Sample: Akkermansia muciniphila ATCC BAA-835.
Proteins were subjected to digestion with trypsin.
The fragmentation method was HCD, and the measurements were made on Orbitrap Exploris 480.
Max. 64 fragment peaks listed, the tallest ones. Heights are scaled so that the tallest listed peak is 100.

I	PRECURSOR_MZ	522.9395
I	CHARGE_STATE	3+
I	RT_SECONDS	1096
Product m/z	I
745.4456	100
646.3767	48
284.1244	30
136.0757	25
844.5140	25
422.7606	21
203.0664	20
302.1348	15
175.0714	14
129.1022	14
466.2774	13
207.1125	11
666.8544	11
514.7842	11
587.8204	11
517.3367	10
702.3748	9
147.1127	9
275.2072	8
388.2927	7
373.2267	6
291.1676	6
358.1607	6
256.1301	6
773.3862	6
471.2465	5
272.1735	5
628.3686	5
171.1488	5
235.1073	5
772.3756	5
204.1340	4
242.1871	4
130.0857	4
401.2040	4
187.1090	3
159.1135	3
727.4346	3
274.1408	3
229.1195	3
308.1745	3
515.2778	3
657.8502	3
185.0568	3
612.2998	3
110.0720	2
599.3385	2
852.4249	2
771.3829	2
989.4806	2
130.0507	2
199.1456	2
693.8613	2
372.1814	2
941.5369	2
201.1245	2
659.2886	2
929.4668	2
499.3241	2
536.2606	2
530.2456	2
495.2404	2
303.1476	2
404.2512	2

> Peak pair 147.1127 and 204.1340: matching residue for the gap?
The interval measures 57.0213 and matches glycine (G), residue mass 57.0215.

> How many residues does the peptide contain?
Residue count: 15.

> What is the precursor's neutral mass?
The neutral mass is 1565.797 Da, from (m/z − 1.00728) × 3.

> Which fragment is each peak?
147.1127 y1 +K
204.1340 y2 +G
291.1676 y3 +S
404.2512 y4 +L
587.8204 y11^2
666.8544 y13^2 +GT
702.3748 y14^2 +A
235.1073 b2 +YA
129.1022 y1-H2O
130.0857 y1-NH3
187.1090 y2-NH3
274.1408 y3-NH3
657.8502 y13-H2O^2
693.8613 y14-NH3^2
207.1125 a2
136.0757 immonium Y

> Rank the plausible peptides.
YAGTPFRNNAALSGK (prob. 99%)

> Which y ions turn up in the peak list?
y1, y2, y3, y4, y11, y13 and y14.